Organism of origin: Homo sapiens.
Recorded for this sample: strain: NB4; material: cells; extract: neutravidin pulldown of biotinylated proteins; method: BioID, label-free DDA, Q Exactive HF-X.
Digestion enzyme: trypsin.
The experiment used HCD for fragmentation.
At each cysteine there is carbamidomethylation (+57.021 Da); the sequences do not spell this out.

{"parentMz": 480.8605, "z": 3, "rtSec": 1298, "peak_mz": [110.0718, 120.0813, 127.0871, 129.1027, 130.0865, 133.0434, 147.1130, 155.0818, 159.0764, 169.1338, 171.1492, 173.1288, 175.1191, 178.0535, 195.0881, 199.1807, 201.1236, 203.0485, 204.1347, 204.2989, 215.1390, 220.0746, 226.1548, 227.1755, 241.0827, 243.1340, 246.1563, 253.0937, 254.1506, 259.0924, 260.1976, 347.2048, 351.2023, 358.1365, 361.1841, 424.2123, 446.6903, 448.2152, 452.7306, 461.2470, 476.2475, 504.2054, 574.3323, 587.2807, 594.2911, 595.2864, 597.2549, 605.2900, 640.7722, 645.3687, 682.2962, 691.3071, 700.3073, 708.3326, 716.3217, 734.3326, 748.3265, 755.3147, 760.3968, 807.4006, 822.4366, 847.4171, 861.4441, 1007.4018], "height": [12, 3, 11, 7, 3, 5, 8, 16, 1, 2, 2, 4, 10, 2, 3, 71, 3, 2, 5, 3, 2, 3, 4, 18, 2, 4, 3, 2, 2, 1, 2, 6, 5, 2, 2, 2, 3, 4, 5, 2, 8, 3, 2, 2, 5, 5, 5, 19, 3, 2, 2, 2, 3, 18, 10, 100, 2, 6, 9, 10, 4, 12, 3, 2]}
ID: CSSVDHCFSADR, 90%
Mods: only the fixed ones
Precursor error: +2.7 ppm
Explained intensity: 13%
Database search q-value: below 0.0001
From protein: Zinc finger protein 318 (ZNF318, Q5VUA4)
Position in protein: 657-668
Species: Homo sapiens
Measured neutral mass: 1439.560 Da
Peaks accounted for: 175.1191 [y1]; 361.1841 [y3]; 448.2152 [y4]; 595.2864 [y5]; 755.3147 [y6]; 446.6903 [y7++]; 1007.4018 [y8]; 504.2054 [y8++]; 597.2549 [y10++]; 640.7722 [y11++]; 133.0434 [a1]; 220.0746 [a2]; 110.0718 [imm. H]; 120.0813 [imm. F]
Looks chimeric with: GPVNNEFGK, charge 2, m/z 481.24; its peaks: 147.1130 [y1]; 155.0818 [b2]; 204.1347 [y2]; 254.1506 [b3]; 351.2023 [y3]; 594.2911 [y5]; 708.3326 [y6]; 807.4006 [y7]